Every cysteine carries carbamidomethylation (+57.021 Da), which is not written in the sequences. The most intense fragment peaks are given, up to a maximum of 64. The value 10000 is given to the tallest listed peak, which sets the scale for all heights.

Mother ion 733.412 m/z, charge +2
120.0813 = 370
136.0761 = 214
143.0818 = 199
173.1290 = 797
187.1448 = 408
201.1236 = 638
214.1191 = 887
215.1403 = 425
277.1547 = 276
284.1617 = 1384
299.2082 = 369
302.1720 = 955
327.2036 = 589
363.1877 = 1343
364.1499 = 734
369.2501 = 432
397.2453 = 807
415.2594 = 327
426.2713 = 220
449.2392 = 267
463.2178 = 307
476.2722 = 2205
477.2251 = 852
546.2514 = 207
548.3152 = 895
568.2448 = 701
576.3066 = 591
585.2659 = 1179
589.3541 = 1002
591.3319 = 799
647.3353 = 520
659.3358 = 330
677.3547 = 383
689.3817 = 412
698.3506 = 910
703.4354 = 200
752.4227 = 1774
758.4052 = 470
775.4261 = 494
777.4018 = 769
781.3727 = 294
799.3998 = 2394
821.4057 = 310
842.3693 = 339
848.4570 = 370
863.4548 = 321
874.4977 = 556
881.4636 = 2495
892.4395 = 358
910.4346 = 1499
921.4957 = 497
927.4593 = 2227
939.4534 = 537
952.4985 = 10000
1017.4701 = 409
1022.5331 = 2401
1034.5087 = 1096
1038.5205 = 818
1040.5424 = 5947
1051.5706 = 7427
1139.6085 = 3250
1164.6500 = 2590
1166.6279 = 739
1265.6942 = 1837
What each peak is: y3 at 363.1877; y4 at 476.2722; y5 at 589.3541; y6 at 752.4227; y7 at 881.4636; y8 at 952.4985; y9 at 1051.5706; y10 at 1164.6500; y11 at 1265.6942; b2 at 201.1236; b3 at 302.1720; b4 at 415.2594; y7-H2O at 863.4548; b3-H2O at 284.1617; b4-H2O at 397.2453; a2 at 173.1290; internal LT-CO at 187.1448; internal LT at 215.1403; internal YI at 277.1547; internal AEY at 364.1499; internal VAEY at 463.2178; immonium Y at 136.0761
Top candidate: SLTLVAEYIISEK - 99%
Mods: none
Backbone bonds with an ion: 9 of 12
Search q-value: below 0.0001
Stretches of unproven order: S1-L2, S11-K13

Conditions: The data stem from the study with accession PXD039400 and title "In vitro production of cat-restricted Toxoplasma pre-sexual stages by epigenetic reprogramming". The study covers Homo sapiens and Toxoplasma gondii RH. Sample details: strain: RH AP2XII-1 mAID / AP2XI-2 mAID; material: infected human foreskin fibroblast cells; genotype: AP2XII-1 and AP2XI-2 conditional double knockdown (auxin-inducible degron); treatment: indole-3-acetic acid (AP2 depletion); time: 48 h; medium: DMEM with 10% fetal bovine serum. Proteolytic enzyme: trypsin. The instrument used was Q Exactive HF.